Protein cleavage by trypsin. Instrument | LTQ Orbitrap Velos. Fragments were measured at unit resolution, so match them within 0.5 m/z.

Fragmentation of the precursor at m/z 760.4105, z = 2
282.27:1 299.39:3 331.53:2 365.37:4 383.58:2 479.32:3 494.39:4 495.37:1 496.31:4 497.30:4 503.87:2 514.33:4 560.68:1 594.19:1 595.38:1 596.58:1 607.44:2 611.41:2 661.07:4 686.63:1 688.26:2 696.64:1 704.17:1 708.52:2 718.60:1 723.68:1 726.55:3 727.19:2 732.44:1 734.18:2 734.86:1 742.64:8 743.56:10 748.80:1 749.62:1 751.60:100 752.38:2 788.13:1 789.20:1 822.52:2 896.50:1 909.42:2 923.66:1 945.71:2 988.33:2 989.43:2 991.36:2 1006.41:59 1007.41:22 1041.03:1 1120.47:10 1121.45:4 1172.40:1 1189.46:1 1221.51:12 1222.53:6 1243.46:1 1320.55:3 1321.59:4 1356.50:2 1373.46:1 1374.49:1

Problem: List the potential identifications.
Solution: QAVTNPSNTLYAIK
How sure: 0.99
Next best: n/a

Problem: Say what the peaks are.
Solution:
- 494.39: y4
- 822.52: y7 +NTL
- 909.42: y8 +S
- 1006.41: y9 +P
- 1120.47: y10 +N
- 1221.51: y11 +T
- 1320.55: y12 +V
- 661.07: y12++
- 299.39: b3 +QAV
- 514.33: b5 +TN
- 989.43: y9-NH3
- 496.31: b5-H2O
- 751.60: parent-H2O++
- 495.37: y4 13C
- 1007.41: y9 13C
- 1121.45: y10 13C
- 1222.53: y11 13C

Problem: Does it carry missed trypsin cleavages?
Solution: Zero.